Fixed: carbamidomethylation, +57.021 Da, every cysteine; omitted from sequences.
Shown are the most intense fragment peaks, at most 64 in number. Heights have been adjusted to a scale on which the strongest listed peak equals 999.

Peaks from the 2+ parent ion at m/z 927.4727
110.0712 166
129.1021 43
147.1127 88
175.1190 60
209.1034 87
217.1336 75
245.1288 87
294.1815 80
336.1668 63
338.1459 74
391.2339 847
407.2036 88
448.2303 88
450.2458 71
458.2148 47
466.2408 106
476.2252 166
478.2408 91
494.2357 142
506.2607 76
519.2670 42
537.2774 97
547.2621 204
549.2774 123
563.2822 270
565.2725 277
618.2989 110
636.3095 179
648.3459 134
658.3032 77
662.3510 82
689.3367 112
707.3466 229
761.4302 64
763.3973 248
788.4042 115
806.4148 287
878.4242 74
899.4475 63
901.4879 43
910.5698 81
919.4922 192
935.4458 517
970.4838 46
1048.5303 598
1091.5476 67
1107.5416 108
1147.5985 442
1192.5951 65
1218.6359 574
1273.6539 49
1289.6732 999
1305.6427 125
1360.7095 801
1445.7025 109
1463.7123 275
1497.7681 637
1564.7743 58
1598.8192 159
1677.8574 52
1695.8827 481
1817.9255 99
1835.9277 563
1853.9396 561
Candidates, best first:
  GTPTHAAAVIGDTVGDPFK - confident
PTMs: none | Formula: C82H128N22O27 | Calculated mass: 1852.9319 Da | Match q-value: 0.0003 | Observed mass: 1852.931 Da | Stretches of unproven order: G1-T2
Fragment annotation:
110.0712 166 Imm-H
129.1021 43 y1-H2O
147.1127 88 y1
175.1190 60 n/a
209.1034 87 internal-HA
217.1336 75 internal-PF-CO
245.1288 87 internal-PF
294.1815 80 y2
336.1668 63 internal-PTH
338.1459 74 n/a
391.2339 847 y3
407.2036 88 internal-PTHA
448.2303 88 n/a
450.2458 71 n/a
458.2148 47 n/a
466.2408 106 a5
476.2252 166 b5-H2O
478.2408 91 internal-PTHAA
494.2357 142 b5
506.2607 76 y4
519.2670 42 n/a
537.2774 97 b12-H2O 2+
547.2621 204 b6-H2O
549.2774 123 internal-PTHAAA
563.2822 270 y5
565.2725 277 b6
618.2989 110 b7-H2O
636.3095 179 b7
648.3459 134 n/a
658.3032 77 n/a
662.3510 82 y6
689.3367 112 b8-H2O
707.3466 229 b8
761.4302 64 n/a
763.3973 248 y7
788.4042 115 b9-H2O
806.4148 287 b9
878.4242 74 y8
899.4475 63 n/a
901.4879 43 b10-H2O
910.5698 81 n/a
919.4922 192 b10
935.4458 517 y9
970.4838 46 n/a
1048.5303 598 y10
1091.5476 67 b12
1107.5416 108 n/a
1147.5985 442 y11
1192.5951 65 b13
1218.6359 574 y12
1273.6539 49 b14-H2O
1289.6732 999 y13
1305.6427 125 n/a
1360.7095 801 y14
1445.7025 109 b16-H2O
1463.7123 275 b16
1497.7681 637 y15
1564.7743 58 n/a
1598.8192 159 y16
1677.8574 52 y17-H2O
1695.8827 481 y17
1817.9255 99 n/a
1835.9277 563 n/a
1853.9396 561 p

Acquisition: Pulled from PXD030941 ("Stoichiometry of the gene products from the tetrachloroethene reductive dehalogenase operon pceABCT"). For digestion, trypsin was used. The instrument in this experiment was Orbitrap Exploris 480.